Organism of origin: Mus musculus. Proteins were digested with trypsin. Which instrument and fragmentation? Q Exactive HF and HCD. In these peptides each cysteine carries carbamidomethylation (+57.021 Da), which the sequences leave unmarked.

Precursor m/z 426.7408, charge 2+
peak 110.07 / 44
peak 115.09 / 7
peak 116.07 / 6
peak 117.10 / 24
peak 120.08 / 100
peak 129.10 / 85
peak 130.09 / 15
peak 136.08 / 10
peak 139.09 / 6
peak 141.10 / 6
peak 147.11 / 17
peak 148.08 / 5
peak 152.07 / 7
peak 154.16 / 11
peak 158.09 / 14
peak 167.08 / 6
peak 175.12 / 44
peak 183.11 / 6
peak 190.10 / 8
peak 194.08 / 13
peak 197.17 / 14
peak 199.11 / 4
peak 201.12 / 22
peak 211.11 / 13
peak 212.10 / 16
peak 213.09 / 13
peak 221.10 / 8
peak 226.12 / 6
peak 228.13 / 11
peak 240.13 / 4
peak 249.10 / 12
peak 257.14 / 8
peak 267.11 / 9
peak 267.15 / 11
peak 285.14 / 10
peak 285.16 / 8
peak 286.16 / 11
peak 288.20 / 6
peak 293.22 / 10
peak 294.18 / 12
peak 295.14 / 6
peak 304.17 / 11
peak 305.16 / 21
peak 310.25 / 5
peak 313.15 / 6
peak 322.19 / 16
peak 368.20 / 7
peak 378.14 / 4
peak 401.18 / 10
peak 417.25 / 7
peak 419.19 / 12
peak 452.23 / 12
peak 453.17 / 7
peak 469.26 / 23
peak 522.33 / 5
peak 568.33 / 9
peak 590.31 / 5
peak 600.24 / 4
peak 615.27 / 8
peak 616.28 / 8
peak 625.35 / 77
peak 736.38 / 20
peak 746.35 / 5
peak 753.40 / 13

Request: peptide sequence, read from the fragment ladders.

The precursor ion at m/z 426.7408 carries charge 2+, so its neutral mass is 851.467 Da.

y ladder (C-terminus first), start = water + proton (19.018):
y1 175.12: +156.10 = R
y2 322.19: +147.07 = F
y3 469.26: +147.07 = F
y4 568.33: +99.07 = V
y5 625.35: +57.02 = G
y6 753.40: +128.05 = Q
The whole peptide (MH+) lies 99.07 above the last y ion, matching V

b-ion series, N-terminus onward, starting at 1.007 (a proton):
b2 228.13: +227.12 = a gap that could be A + R, or L/I + N, or Q + V
b3 285.16: +57.03 = G

The spectrum matches VQGVFFR, whose calculated mass is 851.465 Da.

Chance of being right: 0.99
Peak identities:
120.08: Imm-F
158.09: y1-NH3
175.12: y1
211.11: b2-NH3
228.13: b2
267.15: int(FF-CO)
285.16: b3
295.14: int(FF)
304.17: int(GVF)
305.16: y2-NH3
322.19: y2
452.23: y3-NH3
469.26: y3
568.33: y4
625.35: y5
736.38: y6-NH3
753.40: y6